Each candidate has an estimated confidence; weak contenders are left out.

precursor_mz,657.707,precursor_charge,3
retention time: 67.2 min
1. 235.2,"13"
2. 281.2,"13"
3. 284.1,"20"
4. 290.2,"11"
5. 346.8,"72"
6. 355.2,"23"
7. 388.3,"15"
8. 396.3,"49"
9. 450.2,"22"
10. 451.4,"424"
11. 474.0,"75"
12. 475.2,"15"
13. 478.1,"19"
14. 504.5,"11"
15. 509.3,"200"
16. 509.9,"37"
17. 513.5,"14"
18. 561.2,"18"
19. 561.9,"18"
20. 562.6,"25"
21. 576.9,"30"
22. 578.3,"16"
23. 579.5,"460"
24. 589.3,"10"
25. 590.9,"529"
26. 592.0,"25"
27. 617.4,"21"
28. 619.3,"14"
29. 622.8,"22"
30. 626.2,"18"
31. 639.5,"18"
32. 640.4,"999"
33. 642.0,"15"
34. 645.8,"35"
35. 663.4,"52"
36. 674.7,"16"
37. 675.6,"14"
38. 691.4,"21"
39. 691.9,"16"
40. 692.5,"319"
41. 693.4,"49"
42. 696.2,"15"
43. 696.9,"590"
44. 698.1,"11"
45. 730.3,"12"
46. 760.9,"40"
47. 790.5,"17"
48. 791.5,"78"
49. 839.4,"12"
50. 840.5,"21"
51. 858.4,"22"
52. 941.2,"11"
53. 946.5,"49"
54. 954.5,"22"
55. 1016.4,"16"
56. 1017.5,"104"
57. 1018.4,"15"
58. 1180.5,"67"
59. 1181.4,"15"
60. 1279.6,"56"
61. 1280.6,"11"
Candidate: [TMTpro]-ETQPGEAYVIQK[TMTpro]
Match probability: 0.99
PTMs: a TMTpro tag on the N-terminus and a TMTpro tag on K12; Formula: C76[13C]14H145N17[15N]4O27; Protein: Microtubule-associated protein 1B (Map1b, P14873); Position in protein: 866-877; Species: Mus musculus; Precursor neutral mass: 1970.099 Da; Residues the ladder does not order: E1-Q3, P4-E6
Matched peaks:
1. 235.2,"13" n/a
2. 281.2,"13" n/a
3. 284.1,"20" n/a
4. 290.2,"11" n/a
5. 346.8,"72" y3 2+
6. 355.2,"23" n/a
7. 388.3,"15" n/a
8. 396.3,"49" y4 2+
9. 450.2,"22" n/a
10. 451.4,"424" y1
11. 474.0,"75" b6 2+
12. 475.2,"15" n/a
13. 478.1,"19" n/a
14. 504.5,"11" n/a
15. 509.3,"200" b7 2+
16. 509.9,"37" n/a
17. 513.5,"14" n/a
18. 561.2,"18" n/a
19. 561.9,"18" n/a
20. 562.6,"25" n/a
21. 576.9,"30" n/a
22. 578.3,"16" n/a
23. 579.5,"460" y2
24. 589.3,"10" n/a
25. 590.9,"529" b8 2+
26. 592.0,"25" n/a
27. 617.4,"21" n/a
28. 619.3,"14" n/a
29. 622.8,"22" n/a
30. 626.2,"18" n/a
31. 639.5,"18" n/a
32. 640.4,"999" b9 2+
33. 642.0,"15" n/a
34. 645.8,"35" n/a
35. 663.4,"52" b3
36. 674.7,"16" n/a
37. 675.6,"14" n/a
38. 691.4,"21" n/a
39. 691.9,"16" n/a
40. 692.5,"319" y3
41. 693.4,"49" y3 M+1
42. 696.2,"15" n/a
43. 696.9,"590" b10 2+
44. 698.1,"11" n/a
45. 730.3,"12" n/a
46. 760.9,"40" n/a
47. 790.5,"17" n/a
48. 791.5,"78" y4
49. 839.4,"12" n/a
50. 840.5,"21" n/a
51. 858.4,"22" n/a
52. 941.2,"11" n/a
53. 946.5,"49" b6
54. 954.5,"22" y5
55. 1016.4,"16" n/a
56. 1017.5,"104" b7
57. 1018.4,"15" b7 M+1
58. 1180.5,"67" b8
59. 1181.4,"15" b8 M+1
60. 1279.6,"56" b9
61. 1280.6,"11" b9 M+1

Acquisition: Material from Mus musculus was analysed. Sample details: material: retina; mixed conditions: nine mouse strains at 4, 12 and 18 months, both sexes, plus pooled carrier channel. Protein digestion was performed with trypsin. Fragmentation was carried out by CID, with Orbitrap Eclipse as the instrument. Expect fragment mass errors of up to 0.5 m/z.